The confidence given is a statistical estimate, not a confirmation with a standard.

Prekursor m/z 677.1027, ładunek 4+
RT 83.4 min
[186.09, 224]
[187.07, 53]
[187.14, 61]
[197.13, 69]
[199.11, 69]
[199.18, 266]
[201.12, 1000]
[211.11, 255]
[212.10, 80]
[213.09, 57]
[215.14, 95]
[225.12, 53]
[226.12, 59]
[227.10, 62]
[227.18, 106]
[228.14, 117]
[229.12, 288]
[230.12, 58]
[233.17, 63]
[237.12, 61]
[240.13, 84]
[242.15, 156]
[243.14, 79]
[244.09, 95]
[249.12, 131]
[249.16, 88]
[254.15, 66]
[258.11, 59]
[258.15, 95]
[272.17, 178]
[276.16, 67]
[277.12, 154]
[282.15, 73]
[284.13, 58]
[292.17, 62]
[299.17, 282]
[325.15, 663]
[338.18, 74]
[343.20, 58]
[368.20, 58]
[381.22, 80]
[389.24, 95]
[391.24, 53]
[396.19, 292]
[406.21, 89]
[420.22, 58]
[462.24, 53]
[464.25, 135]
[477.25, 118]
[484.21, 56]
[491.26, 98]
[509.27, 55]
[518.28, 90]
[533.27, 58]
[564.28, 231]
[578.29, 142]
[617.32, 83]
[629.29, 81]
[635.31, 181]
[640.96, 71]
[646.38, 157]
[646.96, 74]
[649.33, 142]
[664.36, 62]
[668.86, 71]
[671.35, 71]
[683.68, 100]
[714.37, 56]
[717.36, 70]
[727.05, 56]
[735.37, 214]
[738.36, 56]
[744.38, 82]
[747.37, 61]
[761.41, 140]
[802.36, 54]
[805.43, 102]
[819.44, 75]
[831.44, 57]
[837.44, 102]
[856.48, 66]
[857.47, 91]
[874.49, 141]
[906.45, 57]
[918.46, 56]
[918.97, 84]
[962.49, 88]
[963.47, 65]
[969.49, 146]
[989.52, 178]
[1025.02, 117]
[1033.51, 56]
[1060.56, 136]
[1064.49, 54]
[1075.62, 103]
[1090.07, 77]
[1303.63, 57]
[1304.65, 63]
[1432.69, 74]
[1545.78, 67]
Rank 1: EVNALLQTYKIENEADLDKELEK (99%)
Theoretical neutral mass: 2704.3807 Da
Mass error: +0.4 ppm
Backbone bonds with an ion: 17 of 22
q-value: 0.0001
Protein match: Peptidyl-prolyl cis-trans isomerase ppiD (psrA, Q1Q5X6)
Observed mass: 2704.382 Da
Order taken from the database: E1-V2, N3-L5, N13-E14, E22-K23
Fragment assignments: 201.12 a2 | 325.15 b3-H2O | 396.19 b4-H2O | 229.12 b2 | 299.17 int(NAL) | 199.18 int(LL-CO) | 211.11 b2-H2O | 186.09 int(NA) | 989.52 y8 | 646.38 y5 | 242.15 int(LQ) | 969.49 y16++ | 874.49 y7 | 761.41 y6 | 1060.56 y9 | 1025.02 y17-NH3++ | 227.18 int(LL) | 837.44 y14++ | 244.09 int(EN) | 215.14 int(IE-CO) | 258.15 y2-H2O | 389.24 y3 | 857.47 y7-NH3 | 518.28 y4 | 918.97 y15++ | 744.38 y6-NH3 | 212.10 int(QT-H2O) | 243.14 int(IE) | 1090.07 y18++ | 1432.69 y12 | 276.16 y2 | 1545.78 y13 | 856.48 y7-H2O | 292.17 y7+++ | 343.20 int(LQT) | 230.12 int(QT) | 1303.63 y11 | 1033.51 y17++ | 727.05 y18+++ | 509.27 b5-H2O | 225.12 int(IE-H2O) | 187.07 int(AD)

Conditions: Species in the dataset: Candidatus Kuenenia stuttgartensis and Candidatus Brocadia sapporoensis. Sample conditions: material: enrichment culture biomass. Protease used: trypsin. MS/MS on Q Exactive, fragmentation by HCD.